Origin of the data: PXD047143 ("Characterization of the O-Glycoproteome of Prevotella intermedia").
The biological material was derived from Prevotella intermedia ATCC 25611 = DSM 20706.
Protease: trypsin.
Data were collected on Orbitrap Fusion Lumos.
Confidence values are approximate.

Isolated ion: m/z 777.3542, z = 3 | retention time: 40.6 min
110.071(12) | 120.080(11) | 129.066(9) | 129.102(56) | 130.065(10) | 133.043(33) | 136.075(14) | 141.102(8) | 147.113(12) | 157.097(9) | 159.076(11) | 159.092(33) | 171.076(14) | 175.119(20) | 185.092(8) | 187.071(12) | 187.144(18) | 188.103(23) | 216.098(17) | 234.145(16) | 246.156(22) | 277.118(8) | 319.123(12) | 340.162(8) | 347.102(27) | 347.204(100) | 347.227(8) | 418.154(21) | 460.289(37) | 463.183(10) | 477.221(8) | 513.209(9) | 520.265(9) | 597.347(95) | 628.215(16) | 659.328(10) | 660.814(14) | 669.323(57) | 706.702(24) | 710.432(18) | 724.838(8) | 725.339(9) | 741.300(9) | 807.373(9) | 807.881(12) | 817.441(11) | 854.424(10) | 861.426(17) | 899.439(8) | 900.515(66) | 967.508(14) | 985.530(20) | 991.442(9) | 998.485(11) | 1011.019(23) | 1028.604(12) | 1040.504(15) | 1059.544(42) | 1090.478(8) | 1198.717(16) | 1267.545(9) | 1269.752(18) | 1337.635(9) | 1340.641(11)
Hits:
1. GEC(+57.02)WAIFEPNQHC(+47.98)IHITAR [probable]
Molecular formula: C100H148N30O31S2 | Precursor error: +1.7 ppm | Bonds covered: 13 of 18
Fragment annotation: [(175.119, "y1 +R"), (246.156, "y2 +A"), (347.204, "y3 +T"), (460.289, "y4 +I"), (597.347, "y5 +H"), (710.432, "y6 +I"), (861.426, "y7 +C(+47.98)"), (998.485, "y8 +H"), (1337.635, "y11 +PNQ"), (669.323, "y11++"), (807.373, "y13++ +FE"), (899.439, "y15++ +AI"), (187.071, "b2 +GE"), (347.102, "b3 +C(+57.02)"), (660.814, "y11-NH3++"), (724.838, "y12-H2O++"), (159.076, "a2"), (277.118, "internal-FE"), (340.162, "internal-PNQ"), (418.154, "internal-C(+57.02)WA"), (477.221, "internal-PNQH"), (628.215, "internal-PNQHC(+47.98)"), (741.300, "internal-PNQHC(+47.98)I"), (110.071, "imm(H)"), (120.080, "imm(F)"), (133.043, "imm(C(cam))"), (159.092, "imm(W)"), (725.339, "y12-H2O++ M+1"), (807.881, "y13++ M+1")]